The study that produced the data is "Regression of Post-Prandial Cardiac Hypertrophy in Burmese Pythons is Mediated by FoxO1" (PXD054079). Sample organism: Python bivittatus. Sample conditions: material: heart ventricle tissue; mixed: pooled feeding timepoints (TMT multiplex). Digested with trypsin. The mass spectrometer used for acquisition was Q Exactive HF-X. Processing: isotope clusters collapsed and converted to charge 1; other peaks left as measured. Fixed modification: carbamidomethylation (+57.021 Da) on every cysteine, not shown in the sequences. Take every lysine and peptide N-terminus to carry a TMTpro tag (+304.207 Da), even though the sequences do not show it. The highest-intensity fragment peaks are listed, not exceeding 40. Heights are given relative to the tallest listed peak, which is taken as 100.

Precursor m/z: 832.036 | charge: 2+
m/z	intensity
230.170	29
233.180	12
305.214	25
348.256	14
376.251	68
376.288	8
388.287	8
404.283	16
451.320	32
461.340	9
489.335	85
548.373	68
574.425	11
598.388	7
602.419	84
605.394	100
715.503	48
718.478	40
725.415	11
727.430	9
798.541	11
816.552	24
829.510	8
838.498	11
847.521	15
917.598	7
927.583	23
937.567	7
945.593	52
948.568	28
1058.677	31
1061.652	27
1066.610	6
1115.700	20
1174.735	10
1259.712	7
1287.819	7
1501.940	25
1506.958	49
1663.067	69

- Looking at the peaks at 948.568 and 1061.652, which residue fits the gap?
  The difference is 113.084, which corresponds to leucine or isoleucine (L/I), residue mass 113.084.

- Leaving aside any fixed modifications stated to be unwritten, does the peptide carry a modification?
  No, there is none to report.

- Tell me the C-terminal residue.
  K, lysine.

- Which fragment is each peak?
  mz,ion
451.320,y1
548.373,y2
605.394,y3
718.478,y4
847.521,y5
948.568,y6
1061.652,y7
1174.735,y8
1287.819,y9
376.251,b1
489.335,b2
602.419,b3
715.503,b4
816.552,b5
945.593,b6
1058.677,b7
1115.700,b8
829.510,y5-H2O
798.541,b5-H2O
927.583,b6-H2O
348.256,a1
461.340,a2
574.425,a3
917.598,a6
1663.067,prec
305.214,tag ion

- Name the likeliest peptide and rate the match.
  #1 ALILTEIGPK, very high, 99%

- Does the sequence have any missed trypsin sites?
  The peptide contains none.